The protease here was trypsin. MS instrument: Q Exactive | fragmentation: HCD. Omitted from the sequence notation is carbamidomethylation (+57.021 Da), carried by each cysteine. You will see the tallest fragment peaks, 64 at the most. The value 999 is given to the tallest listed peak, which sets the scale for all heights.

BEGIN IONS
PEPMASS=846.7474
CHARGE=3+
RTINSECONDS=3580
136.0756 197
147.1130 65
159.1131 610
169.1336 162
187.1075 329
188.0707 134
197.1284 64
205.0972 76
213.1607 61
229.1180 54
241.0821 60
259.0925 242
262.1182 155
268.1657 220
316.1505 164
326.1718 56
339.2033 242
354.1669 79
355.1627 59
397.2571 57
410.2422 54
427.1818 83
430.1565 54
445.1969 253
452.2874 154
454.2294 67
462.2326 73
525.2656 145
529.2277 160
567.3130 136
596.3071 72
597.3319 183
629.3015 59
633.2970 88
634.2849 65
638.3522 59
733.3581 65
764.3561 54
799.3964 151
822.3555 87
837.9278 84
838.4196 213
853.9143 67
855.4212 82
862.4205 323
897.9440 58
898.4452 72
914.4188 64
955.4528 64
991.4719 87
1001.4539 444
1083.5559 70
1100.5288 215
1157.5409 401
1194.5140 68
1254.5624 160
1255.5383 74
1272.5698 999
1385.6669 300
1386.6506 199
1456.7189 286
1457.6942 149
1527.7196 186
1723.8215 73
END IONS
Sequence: SVEELADAPVAALN[+0.9840]GVSDSDAEHLK (99%)
PTMs: deamidation on N14; Formula: C107H172N28O43; Precursor mass error: +2.8 ppm; Backbone bonds with an ion: 18 of 24; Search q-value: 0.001; Order taken from the database: S1-V2, L5-A6, P9-V10, S19-D20, A21-E22, H23-L24
Assignments: 147.1130 = y1 | 397.2571 = y3 | 597.3319 = y5 | 799.3964 = y7 | 914.4188 = y8 | 1001.4539 = y9 | 1100.5288 = y10 | 1157.5409 = y11 | 1272.5698 = y12 | 1385.6669 = y13 | 1456.7189 = y14 | 1527.7196 = y15 | 764.3561 = y15++ | 1723.8215 = y17 | 862.4205 = y17++ | 897.9440 = y18++ | 955.4528 = y19++ | 187.1075 = b2 | 316.1505 = b3 | 445.1969 = b4 | 1254.5624 = y12-H2O | 1255.5383 = y12-NH3 | 853.9143 = y17-NH3++ | 427.1818 = b4-H2O | 159.1131 = a2 | 169.1336 = internal-PV-CO | 197.1284 = internal-PV | 229.1180 = internal-VE | 241.0821 = internal-EE-H2O | 259.0925 = internal-EE | 268.1657 = internal-APV | 339.2033 = internal-APVA | 355.1627 = internal-ADAP | 452.2874 = internal-PVAAL | 567.3130 = internal-PVAALN[+0.9840] | 898.4452 = y18++ iso1